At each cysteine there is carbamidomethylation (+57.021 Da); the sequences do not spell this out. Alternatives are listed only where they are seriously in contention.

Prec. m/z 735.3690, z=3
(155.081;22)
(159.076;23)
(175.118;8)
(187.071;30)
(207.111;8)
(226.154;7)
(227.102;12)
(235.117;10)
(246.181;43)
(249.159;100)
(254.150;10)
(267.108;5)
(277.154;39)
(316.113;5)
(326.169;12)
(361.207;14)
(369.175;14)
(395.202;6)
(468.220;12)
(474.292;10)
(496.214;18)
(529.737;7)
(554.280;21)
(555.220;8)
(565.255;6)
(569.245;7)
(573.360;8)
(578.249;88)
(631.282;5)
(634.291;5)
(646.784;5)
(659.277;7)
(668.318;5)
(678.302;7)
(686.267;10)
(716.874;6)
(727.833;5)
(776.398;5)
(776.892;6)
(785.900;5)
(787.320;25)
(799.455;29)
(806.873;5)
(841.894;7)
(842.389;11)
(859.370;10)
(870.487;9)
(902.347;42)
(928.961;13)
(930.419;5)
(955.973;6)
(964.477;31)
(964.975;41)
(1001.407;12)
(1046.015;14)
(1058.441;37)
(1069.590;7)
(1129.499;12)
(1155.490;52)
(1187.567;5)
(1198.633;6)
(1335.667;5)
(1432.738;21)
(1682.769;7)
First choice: IYAGTEHPHEAQAPEVLDVK [high, 99%]
Mass error: -2.6 ppm
Share of listed intensity explained: 43%
Backbone bonds with an ion: 12 of 19
Source protein: Large ribosomal subunit protein uL13 (rplM, Q5LSS5)
Position in protein: 124-143
Fragment ions: 249.159 = a2 | 246.181 = y2 | 964.975 = y18(2+) 13C | 277.154 = b2 | 964.477 = y18(2+) | 799.455 = y7 | 1432.738 = y13 | 554.280 = internal PEVLD | 361.207 = y3 | 1046.015 = y19(2+) | 928.961 = y17(2+) | 326.169 = internal PEV | 474.292 = y4 | 870.487 = y8 | 573.360 = y5 | 1069.590 = y10 | 716.874 = y13(2+) | 955.973 = y18-NH3(2+) | 1198.633 = y11 | 776.892 = y14-NH3(2+) | 776.398 = y14-H2O(2+) | 634.291 = internal PHEAQA
Probable co-eluting peptide: DAEPGVDTMCGYR, charge 2, m/z 735.80; its peaks: 175.118 = y1 | 187.071 = b2 | 316.113 = b3 | 395.202 = y3 | 787.320 = y6 | 902.347 = y7 | 1058.441 = y9 | 1155.490 = y10

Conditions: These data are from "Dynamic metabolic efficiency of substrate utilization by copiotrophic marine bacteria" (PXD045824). Species listed for the study: Alteromonas macleodii and Ruegeria pomeroyi DSS-3. Recorded for this sample: strain: DSS-3; material: cells; medium: acetate. Peptides were generated by digestion with trypsin. MS instrument: Orbitrap Fusion.